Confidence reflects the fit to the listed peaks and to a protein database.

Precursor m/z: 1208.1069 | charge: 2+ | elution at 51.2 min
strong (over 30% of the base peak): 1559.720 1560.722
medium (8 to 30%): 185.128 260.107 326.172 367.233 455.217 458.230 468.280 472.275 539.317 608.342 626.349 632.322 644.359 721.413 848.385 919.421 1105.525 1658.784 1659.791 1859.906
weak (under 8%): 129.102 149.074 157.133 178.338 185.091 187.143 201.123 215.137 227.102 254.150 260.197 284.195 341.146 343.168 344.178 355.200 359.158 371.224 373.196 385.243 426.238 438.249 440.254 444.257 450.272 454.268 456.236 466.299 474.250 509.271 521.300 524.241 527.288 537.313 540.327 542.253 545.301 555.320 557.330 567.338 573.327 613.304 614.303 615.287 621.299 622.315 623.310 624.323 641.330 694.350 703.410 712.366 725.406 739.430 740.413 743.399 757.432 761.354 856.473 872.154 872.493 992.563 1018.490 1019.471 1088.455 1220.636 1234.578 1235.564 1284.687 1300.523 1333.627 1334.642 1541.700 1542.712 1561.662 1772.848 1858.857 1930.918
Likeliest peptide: AIVTTASLVPEVESVASEC(cam)PDLK
Certainty: 0.90
PTMs: carbamidomethylation on C19
Molecular formula: C104H175N25O38S
Calculated mass: 2414.2251 Da
Share of listed intensity explained: 51%
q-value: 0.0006
Protein: Acyl-coenzyme A synthetase ACSM1, mitochondrial (Acsm1, Q91VA0)
Precursor neutral mass: 2414.199 Da
Annotation:
1560.722	y14+i
1559.720	y14
919.421	y8
848.385	y7
472.275	y4
626.349	b7-H2O
367.233	b4-H2O
1658.784	y15
539.317	b6-H2O
185.128	b2
468.280	b5-H2O
326.172	int VPE
644.359	b7
1105.525	y10
1542.712	y14-NH3
129.102	y1-H2O
739.430	b8-H2O
761.354	y6
557.330	b6
260.197	y2
385.243	b4
1234.578	y11
284.195	b3
757.432	b8
1541.700	y14-H2O
454.268	y4-H2O
157.133	a2
1018.490	y9
1333.627	y12
614.303	y5-H2O
615.287	y5-NH3

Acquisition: Derived from Mus musculus. Experimental condition: material: liver; extract: carbamyl-lysine peptide immunoenrichment. Digestion of the proteins employed trypsin. Spectra were acquired by HCD fragmentation; the instrument was Orbitrap Fusion Lumos.